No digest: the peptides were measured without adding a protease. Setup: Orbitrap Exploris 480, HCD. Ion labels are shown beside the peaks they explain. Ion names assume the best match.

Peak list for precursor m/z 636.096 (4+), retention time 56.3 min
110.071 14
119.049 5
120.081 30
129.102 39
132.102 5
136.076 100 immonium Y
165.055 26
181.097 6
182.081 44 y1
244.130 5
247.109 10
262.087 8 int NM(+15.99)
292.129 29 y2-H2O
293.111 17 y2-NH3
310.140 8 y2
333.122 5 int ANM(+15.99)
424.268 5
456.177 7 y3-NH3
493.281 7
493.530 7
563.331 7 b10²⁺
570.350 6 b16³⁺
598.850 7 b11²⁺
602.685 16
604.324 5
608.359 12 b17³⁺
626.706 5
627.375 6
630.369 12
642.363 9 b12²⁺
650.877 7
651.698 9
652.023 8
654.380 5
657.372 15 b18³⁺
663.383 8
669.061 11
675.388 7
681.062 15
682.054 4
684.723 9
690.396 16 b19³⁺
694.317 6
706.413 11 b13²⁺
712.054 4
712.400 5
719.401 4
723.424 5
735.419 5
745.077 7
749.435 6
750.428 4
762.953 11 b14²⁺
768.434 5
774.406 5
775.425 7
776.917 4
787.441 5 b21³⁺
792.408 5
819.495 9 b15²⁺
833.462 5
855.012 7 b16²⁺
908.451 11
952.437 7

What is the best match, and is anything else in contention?
RNKERISVAAASKLLANM(+15.99)VYQY
Match confidence: 99%